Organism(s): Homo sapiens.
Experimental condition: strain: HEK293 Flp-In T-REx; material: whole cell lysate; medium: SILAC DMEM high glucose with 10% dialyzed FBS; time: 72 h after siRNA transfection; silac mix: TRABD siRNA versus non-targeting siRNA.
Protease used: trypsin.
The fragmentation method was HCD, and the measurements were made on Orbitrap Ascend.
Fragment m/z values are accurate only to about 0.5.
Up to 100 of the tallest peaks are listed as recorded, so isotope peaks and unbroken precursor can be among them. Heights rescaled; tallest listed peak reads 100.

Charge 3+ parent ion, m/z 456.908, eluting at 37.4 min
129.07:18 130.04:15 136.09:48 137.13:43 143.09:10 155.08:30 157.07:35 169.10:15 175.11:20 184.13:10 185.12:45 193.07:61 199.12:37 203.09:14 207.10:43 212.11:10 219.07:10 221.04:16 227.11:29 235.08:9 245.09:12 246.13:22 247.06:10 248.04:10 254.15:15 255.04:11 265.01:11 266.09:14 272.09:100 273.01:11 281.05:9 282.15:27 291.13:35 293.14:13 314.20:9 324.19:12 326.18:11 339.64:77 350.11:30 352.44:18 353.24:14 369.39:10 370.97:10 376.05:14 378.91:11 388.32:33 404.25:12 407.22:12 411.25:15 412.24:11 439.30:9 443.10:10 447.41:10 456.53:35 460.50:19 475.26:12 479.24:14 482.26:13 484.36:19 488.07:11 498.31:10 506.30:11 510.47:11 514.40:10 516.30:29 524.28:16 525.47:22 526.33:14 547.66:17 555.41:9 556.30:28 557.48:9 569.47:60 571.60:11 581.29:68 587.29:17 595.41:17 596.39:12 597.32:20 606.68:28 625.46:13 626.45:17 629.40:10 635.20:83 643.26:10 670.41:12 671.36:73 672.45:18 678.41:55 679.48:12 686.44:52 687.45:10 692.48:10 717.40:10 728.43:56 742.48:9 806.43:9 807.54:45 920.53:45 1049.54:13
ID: VGYELK(+8)DEIER(+10)
Estimated probability: 99%
Theoretical neutral mass: 1367.7052 Da | Bonds covered: 9 of 10 | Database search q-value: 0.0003 | From protein: U4/U6 small nuclear ribonucleoprotein Prp31 (PRPF31, Q8WWY3) | Location: 316-326 | Observed mass: 1367.702 Da | Residues whose order the peaks leave open: E8-I9
Peaks accounted for: 129.07 (a2), 136.09 (immonium Y), 157.07 (b2), 185.12 (y1), 314.20 (y2), 350.11 (b6^2+), 404.25 (y6^2+), 407.22 (b7^2+), 525.47 (y8^2+), 556.30 (y4), 557.48 (y4 M+1), 635.20 (y10^2+), 671.36 (y5), 672.45 (y5 M+1), 807.54 (y6), 920.53 (y7), 1049.54 (y8)